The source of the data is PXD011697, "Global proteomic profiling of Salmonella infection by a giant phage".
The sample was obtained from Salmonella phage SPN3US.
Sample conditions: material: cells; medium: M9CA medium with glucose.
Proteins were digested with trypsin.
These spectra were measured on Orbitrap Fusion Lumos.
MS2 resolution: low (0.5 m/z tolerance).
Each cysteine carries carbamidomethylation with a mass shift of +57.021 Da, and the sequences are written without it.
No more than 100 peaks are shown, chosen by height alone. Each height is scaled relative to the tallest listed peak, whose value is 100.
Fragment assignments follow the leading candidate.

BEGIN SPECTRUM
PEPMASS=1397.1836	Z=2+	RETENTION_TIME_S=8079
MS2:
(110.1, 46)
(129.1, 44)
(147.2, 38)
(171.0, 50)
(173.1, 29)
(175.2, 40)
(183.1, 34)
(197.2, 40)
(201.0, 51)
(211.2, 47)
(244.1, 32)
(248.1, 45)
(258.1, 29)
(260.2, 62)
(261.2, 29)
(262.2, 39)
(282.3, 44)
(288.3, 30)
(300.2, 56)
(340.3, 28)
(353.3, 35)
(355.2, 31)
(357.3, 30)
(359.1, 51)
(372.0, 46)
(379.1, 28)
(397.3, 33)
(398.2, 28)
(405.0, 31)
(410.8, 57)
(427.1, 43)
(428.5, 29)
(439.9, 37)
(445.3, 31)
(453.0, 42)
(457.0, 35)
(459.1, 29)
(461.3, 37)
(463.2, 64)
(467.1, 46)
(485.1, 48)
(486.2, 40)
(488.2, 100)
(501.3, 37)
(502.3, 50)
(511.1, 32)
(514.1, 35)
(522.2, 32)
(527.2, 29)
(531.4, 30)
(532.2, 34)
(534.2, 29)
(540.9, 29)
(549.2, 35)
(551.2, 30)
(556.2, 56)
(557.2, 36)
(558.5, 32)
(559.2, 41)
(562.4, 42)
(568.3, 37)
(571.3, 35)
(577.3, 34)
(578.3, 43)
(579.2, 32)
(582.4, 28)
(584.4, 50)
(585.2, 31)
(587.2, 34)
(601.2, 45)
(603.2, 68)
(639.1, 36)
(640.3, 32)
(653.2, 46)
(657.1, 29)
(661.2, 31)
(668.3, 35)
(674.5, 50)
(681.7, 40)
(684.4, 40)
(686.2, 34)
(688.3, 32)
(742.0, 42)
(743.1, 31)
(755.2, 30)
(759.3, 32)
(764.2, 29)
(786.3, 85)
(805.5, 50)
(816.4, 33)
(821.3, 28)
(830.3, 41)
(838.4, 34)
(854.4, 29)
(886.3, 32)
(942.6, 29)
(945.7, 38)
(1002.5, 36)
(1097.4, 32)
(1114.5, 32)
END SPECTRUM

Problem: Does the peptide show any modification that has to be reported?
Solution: No, none to report.

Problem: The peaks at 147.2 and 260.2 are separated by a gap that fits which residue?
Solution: The match is leucine or isoleucine (L/I): gap 113.0, residue mass 113.1.

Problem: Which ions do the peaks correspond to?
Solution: {"147.2": "y1 +K", "260.2": "y2 +I", "488.2": "y4 +LD", "603.2": "y5 +D", "674.5": "y6 +A", "945.7": "y9 +DGV", "1002.5": "y10 +G", "764.2": "y14++", "171.0": "b2 +VA", "300.2": "b3 +E", "463.2": "b4 +Y", "562.4": "b5 +V", "805.5": "b7 +KD", "534.2": "a5"}

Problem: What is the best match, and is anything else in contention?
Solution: VAEYVKDDEAFLFTYGDGVADLDIK
Estimated confidence: 99%

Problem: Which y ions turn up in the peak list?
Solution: y1, y2, y4, y5, y6, y9, y10 and y14.

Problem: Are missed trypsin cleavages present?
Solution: 1 missed, following K6.

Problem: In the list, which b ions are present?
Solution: b2, b3, b4, b5 and b7.

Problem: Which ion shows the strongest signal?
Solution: The m/z 488.2 peak is y4, meaning the last 4 residues (LDIK), charge 1+.